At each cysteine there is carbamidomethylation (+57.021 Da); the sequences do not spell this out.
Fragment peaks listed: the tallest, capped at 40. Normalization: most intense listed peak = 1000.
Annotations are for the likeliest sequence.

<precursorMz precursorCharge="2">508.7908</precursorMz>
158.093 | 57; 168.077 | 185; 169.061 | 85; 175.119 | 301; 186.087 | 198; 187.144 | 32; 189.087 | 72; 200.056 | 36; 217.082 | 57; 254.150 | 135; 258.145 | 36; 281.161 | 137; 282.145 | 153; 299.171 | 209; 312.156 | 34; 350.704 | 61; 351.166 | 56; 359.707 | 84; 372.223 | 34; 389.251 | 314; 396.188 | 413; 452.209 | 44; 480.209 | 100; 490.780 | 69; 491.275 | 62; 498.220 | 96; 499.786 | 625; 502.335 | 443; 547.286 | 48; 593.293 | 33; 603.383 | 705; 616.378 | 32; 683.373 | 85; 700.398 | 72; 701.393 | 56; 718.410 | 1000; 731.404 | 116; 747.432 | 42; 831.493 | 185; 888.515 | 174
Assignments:
mz,ion
158.093,a2
168.077,b2-H2O
169.061,b2-NH3
175.119,y1
186.087,b2
189.087,DT-CO internal
217.082,DT internal
281.161,b3-H2O
282.145,b3-NH3
299.171,b3
350.704,y5-H2O^2+
359.707,y5^2+
372.223,y2-NH3
389.251,y2
396.188,b4-H2O
498.220,b5-NH3
499.786,precursor-H2O^2+
502.335,y3
603.383,y4
700.398,y5-H2O
718.410,y5
831.493,y6
888.515,y7
Ranking:
- QGLDTIK(+86.04)R | good, 90%
PTMs: hydroxyisobutyrylation on K7; Formula: C43H77N13O15; Calculated mass: 1015.5662 Da; Precursor error: +0.8 ppm; Bonds covered: 7 of 7; Order not fixed by the main ion series: none

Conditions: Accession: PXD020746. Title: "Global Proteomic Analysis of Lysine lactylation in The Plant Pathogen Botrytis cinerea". Conditions of this sample: organism: Botrytis cinerea; strain: B05.10; material: mycelium; genotype: wild type; medium: YEPD; extract: anti-lactyllysine enriched tryptic peptides. The protein sample was treated with trypsin for digestion. How were the spectra acquired? On Q Exactive HF, using HCD.